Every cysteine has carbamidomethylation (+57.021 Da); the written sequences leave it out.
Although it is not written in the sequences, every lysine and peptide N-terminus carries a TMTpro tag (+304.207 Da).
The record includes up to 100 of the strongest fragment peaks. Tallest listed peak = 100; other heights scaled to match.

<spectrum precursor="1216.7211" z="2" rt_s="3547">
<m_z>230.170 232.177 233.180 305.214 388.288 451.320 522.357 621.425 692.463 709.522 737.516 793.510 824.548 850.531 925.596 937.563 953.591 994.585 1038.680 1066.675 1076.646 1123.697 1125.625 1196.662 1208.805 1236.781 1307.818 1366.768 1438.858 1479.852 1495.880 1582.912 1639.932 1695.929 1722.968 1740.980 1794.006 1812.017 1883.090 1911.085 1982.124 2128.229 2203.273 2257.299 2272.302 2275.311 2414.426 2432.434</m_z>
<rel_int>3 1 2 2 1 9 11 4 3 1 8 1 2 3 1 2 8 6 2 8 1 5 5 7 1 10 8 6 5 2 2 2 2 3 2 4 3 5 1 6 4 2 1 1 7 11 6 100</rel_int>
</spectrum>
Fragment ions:
y1 +K 451.32
y2 +A 522.36
y3 +V 621.43
y4 +A 692.46
y5 +T 793.51
y6 +G 850.53
y7 +S 937.56
y8 +G 994.59
y9 +M 1125.63
y10 +A 1196.66
y12 +GI 1366.77
y13 +I 1479.85
y15 +SE 1695.93
b1 +K 737.52
b2 +S 824.55
b3 +E 953.59
b4 +I 1066.68
b5 +G 1123.70
b6 +I 1236.78
b7 +A 1307.82
b8 +M 1438.86
b9 +G 1495.88
b10 +S 1582.91
b11 +G 1639.93
b12 +T 1740.98
b13 +A 1812.02
b14 +V 1911.09
b15 +A 1982.12
b12-H2O 1722.97
b13-H2O 1794.01
a1 709.52
a3 925.60
a4 1038.68
a14 1883.09
parent 2432.43
tag ion 305.21
Suggested sequence: KSEIGIAMGSGTAVAK
Certainty: near certain, 99%
Molecular formula: C88[13C]21H189N21[15N]6O31S; Calculated mass: 2431.4290 Da; Precursor mass error: -0.6 ppm; Explained intensity: 87%; Bond coverage: 15 of 15; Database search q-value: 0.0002; Measured neutral mass: 2431.428 Da

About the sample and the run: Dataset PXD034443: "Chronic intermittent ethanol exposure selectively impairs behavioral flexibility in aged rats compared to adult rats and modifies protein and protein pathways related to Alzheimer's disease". Material from Rattus norvegicus was analysed. The sample: material: hippocampus; time: aged (70 weeks old at start); tmt mix: ethanol gavage and water gavage rats; fraction: 14. Protein digestion was performed with trypsin. Acquired on Q Exactive HF.